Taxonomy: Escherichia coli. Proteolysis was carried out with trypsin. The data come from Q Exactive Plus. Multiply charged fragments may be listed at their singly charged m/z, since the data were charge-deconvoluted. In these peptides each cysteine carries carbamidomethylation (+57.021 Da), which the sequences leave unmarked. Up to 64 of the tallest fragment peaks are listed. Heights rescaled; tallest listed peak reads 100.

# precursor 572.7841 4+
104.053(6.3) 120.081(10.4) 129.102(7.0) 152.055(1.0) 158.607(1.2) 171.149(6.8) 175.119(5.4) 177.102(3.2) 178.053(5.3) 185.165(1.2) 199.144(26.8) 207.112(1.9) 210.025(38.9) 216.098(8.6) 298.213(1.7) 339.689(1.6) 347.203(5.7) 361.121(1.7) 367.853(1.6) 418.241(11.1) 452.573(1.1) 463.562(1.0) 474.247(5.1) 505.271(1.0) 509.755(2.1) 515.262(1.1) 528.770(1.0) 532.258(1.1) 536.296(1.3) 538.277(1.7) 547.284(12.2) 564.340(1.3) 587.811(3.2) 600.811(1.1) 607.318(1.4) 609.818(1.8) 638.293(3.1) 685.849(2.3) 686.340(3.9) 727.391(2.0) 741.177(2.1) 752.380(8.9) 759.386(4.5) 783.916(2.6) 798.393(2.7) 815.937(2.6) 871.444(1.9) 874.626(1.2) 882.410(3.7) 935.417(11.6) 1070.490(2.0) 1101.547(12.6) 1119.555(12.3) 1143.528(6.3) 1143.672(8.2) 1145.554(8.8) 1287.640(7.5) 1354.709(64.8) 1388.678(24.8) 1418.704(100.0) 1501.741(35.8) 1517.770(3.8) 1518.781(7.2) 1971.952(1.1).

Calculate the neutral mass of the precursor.
In daltons, 2287.107, from (m/z − 1.00728) × 4.

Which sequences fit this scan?
ERHIAAPNETVSTMGFEAATR (prob. 0.99)

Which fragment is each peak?
104.053: immonium M | 120.081: immonium F | 175.119: y1 | 339.689: b6 2+ | 347.203: y3 | 418.241: y4 | 509.755: b9 2+ | 532.258: b15 3+ | 536.296: b4 | 547.284: y5 | 600.811: b11-H2O 2+ | 609.818: b11 2+ | 871.444: b8-H2O | 882.410: y8 | 1070.490: y10 | 1101.547: b10-H2O | 1119.555: b10 | 1287.640: b12-H2O | 1388.678: b13-H2O

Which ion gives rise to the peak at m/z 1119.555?
The peak at m/z 1119.555 is b10: the first 10 residues (ERHIAAPNET), charge 1+.

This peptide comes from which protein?
Beta-ketoacyl-[acyl-carrier-protein] synthase III (fabH, P0A6R2), residues 41 to 61.